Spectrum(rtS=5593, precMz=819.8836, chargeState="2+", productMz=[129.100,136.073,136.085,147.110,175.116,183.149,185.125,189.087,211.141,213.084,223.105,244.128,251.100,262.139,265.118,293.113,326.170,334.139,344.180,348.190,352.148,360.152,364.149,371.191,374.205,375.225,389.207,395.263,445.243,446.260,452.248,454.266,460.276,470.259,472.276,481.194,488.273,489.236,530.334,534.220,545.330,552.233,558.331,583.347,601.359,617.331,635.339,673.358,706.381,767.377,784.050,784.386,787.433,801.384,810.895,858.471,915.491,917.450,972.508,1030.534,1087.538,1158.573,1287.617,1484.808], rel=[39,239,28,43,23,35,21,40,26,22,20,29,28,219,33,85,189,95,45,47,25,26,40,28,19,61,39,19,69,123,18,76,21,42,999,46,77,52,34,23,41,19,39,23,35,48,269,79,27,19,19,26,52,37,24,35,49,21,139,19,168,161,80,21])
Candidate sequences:
1. TSYEADGGANQVAIDK, 99%
Calculated monoisotopic mass: 1637.7533 Da
Share of listed intensity explained: 38%
Marked peaks:
m/z 136.073: imm(Y)
m/z 262.139: y2
m/z 1087.538: y11
m/z 1158.573: y12
m/z 972.508: y10
m/z 446.260: y4
m/z 334.139: b3-18
m/z 1287.617: y13
m/z 375.225: y3
m/z 787.433: y7
m/z 915.491: y9
m/z 481.194: b4
m/z 147.110: y1
m/z 545.330: y5
m/z 364.149: internal YEA
m/z 189.087: b2
m/z 858.471: y8
m/z 244.128: y2-18
m/z 352.148: b3
m/z 534.220: b5-18
m/z 552.233: b5

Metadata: Experimental condition: organism: Synechococcus; treatment: cyanophage infection. The protease used was trypsin. Precursors were fragmented using HCD; instrument: Q Exactive.